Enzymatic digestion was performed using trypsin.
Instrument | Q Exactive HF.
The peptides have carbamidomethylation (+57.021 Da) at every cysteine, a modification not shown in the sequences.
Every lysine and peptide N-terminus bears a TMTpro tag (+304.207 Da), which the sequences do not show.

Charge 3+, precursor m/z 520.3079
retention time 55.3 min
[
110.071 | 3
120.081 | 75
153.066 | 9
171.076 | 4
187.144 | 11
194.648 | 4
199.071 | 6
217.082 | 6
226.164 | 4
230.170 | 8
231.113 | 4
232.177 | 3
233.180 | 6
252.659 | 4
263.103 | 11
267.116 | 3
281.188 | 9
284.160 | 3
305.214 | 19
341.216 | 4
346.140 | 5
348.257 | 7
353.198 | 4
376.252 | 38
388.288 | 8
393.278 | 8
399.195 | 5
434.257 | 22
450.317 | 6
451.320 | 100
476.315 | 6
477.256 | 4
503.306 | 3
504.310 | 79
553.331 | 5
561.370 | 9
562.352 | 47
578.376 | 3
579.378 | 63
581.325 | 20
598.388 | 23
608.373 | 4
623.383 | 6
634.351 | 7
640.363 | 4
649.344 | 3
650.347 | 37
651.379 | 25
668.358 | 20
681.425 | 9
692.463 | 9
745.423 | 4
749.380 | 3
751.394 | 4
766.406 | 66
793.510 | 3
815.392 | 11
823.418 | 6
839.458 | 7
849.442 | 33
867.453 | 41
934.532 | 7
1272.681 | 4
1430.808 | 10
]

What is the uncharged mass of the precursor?
1557.902 Da, obtained as 3 × (m/z − 1.00728).

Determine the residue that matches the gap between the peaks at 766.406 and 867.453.
Difference 101.047, in line with threonine (T) (residue mass 101.048).

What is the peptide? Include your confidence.
AQFDTLQK
Probability correct: 99%

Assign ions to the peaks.
m/z 451.320: y1+
m/z 504.310: b2+
m/z 120.081: imm F
m/z 766.406: b4+
m/z 579.378: y2+
m/z 562.352: y2-NH3+
m/z 867.453: b5+
m/z 376.252: b1+
m/z 849.442: b5-H2O+
m/z 651.379: b3+
m/z 305.214: whole tag
m/z 263.103: FD internal
m/z 692.463: y3+
m/z 561.370: y2-H2O+
m/z 634.351: b3-NH3+
m/z 348.257: a1+
m/z 839.458: a5+
m/z 623.383: a3+
m/z 476.315: a2+
m/z 217.082: DT internal
m/z 199.071: DT-H2O internal
m/z 226.164: y1++
m/z 793.510: y4+
m/z 749.380: b4-NH3+

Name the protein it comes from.
Tyrosine-protein kinase Yes (Yes1, F1LM93), residues 226 to 233.